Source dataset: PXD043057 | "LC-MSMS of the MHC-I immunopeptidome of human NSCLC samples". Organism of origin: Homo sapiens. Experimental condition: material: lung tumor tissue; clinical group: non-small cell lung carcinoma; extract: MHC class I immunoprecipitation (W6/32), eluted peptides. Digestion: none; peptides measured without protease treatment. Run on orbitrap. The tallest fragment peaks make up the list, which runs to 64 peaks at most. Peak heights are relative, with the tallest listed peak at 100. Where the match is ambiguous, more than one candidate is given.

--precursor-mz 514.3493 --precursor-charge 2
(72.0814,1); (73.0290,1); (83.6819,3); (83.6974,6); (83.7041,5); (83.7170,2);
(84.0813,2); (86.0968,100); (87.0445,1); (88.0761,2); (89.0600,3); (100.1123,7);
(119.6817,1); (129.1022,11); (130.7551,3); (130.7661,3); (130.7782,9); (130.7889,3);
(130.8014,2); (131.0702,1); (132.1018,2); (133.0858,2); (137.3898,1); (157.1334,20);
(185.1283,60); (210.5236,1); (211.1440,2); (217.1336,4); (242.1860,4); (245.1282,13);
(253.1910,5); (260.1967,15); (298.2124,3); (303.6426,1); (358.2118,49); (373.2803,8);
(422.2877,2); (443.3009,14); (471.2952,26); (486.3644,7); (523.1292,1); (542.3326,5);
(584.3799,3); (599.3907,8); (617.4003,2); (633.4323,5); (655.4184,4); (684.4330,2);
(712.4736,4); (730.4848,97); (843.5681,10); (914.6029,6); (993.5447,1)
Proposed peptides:
* IAIPFLIKL [confident]
Mods: none
Monoisotopic mass: 1026.6841 Da
Precursor error: -0.1 ppm
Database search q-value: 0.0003
Taxon: Homo sapiens
Neutral mass: 1026.684 Da
Labelled peaks:
| m/z | ion |
|---|---|
| 132.10 | y1 +L |
| 260.20 | y2 +K |
| 373.28 | y3 +I |
| 486.36 | y4 +L |
| 633.43 | y5 +F |
| 730.48 | y6 +P |
| 843.57 | y7 +I |
| 422.29 | y7++ |
| 914.60 | y8 +A |
| 185.13 | b2 +IA |
| 298.21 | b3 +I |
| 542.33 | b5 +PF |
| 655.42 | b6 +L |
| 242.19 | y2-H2O |
| 157.13 | a2 |
| 211.14 | internal IP |
| 217.13 | internal PF-CO |
| 245.13 | internal PF |
| 358.21 | internal IPF |
| 471.30 | internal IPFL |
| 599.39 | internal PFLIK |
| 84.08 | Imm-K-NH3 |
| 86.10 | Imm-L/I |